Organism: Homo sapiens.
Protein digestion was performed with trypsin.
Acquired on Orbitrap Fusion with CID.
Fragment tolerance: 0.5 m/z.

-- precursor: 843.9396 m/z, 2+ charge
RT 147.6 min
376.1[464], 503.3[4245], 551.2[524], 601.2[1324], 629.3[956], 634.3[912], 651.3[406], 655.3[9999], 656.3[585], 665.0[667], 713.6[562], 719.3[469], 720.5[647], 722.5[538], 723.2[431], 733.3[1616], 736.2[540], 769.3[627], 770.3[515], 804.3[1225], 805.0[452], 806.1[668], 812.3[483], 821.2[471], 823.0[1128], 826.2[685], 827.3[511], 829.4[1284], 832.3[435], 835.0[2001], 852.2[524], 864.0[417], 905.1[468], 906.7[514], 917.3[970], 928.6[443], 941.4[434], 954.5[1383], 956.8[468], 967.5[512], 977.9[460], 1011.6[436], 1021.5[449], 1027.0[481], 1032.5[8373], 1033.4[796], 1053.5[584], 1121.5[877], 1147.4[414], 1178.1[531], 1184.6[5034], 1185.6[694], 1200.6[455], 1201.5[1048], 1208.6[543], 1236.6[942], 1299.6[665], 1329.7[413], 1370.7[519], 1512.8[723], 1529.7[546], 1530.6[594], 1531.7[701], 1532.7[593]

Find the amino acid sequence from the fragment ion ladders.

The neutral mass of the precursor (m/z 843.9396, 2+) is 1685.865 Da.

y series read C-terminus first; origin at water plus a proton (19.018):
y(n) 655.3: +636.3 = residues left unassigned
y(n) 954.5: +299.2 = perhaps L/I + W (order unknown)
y(n) 1053.5: +99.0 = V
y(n) 1184.6: +131.1 = M
y(n) 1299.6: +115.0 = D
y(n) 1370.7: +71.1 = A
Intact peptide (MH+) less the final y ion: 316.2 = S with the terminal +229.16

Starting from a proton (1.007), the b series reads from the N-terminus:
b(n) 503.3: +502.3 = perhaps C(+57.02) + L/I, or S + W, after taking off the terminal +229.16 (order unknown)
b(n) 634.3: +131.0 = M
b(n) 733.3: +99.0 = V
b(n) 804.3: +71.0 = A
b(n) 917.3: +113.0 = L/I
b(n) 1032.5: +115.2 = D
b(n) 1236.6: +204.1 = perhaps F + G, or G + M(+15.99) (order unknown)
b(n) 1512.8: +276.2 = perhaps E + F, or E + M(+15.99), or L/I + Y (order unknown)
How far from the last b ion to MH+ minus water? 156.1 = R

Result: (+229.16)-SADMVALD[204.1 Da][276.2 Da]R, incomplete where a mass is shown. L = Leu or Ile.

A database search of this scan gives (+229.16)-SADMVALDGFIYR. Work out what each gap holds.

The gap of 204.1 is GF, calculated 204.090.
The gap of 276.2 is IY, calculated 276.147.
Peptide mass: 1685.865 Da (calculated).

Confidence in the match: secure, 99%
Explained peaks: 655.3 is y5, 1032.5 is b8, 1184.6 is y10, 503.3 is b3, 835.0 is prec-H2O++, 733.3 is b5, 954.5 is y8, 804.3 is b6, 917.3 is b7, 1236.6 is b10, 634.3 is b4, 1033.4 is b8 isotope, 1512.8 is b12, 1185.6 is y10 isotope, 1299.6 is y11, 656.3 is y5 isotope, 1053.5 is y9, 1208.6 is a10, 1370.7 is y12